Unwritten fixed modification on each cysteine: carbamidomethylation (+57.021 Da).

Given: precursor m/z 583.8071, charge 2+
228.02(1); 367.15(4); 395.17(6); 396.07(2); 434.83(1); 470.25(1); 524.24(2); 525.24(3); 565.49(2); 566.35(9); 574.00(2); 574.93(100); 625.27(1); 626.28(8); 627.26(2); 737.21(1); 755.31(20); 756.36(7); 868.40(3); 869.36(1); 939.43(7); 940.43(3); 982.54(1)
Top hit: QVAIETGSFSK (prob. 99%)
Formula: C51H83N13O18
Calculated mass: 1165.5979 Da
Mass error: +1.5 ppm
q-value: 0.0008
Organism: Ceratopteris richardii
Labelled peaks:
228.02(1) "?"; 367.15(4) "?"; 395.17(6) "b4-NH3"; 396.07(2) "b4-NH3 13C"; 434.83(1) "?"; 470.25(1) "?"; 524.24(2) "b5-NH3"; 525.24(3) "y5"; 565.49(2) "?"; 566.35(9) "?"; 574.00(2) "?"; 574.93(100) "precursor-H2O^2+"; 625.27(1) "b6-NH3"; 626.28(8) "y6"; 627.26(2) "y6 13C"; 737.21(1) "?"; 755.31(20) "y7"; 756.36(7) "y7 13C"; 868.40(3) "y8"; 869.36(1) "y8 13C"; 939.43(7) "y9"; 940.43(3) "y9 13C"; 982.54(1) "?"

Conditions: Species: Ceratopteris richardii. Recorded for this sample: run type: fraction series; material: frond extract; extract: native extract, size exclusion chromatography. Protein digestion was performed with trypsin. MS/MS acquired on Orbitrap Fusion. The fragment scans are low resolution (about ±0.5 m/z).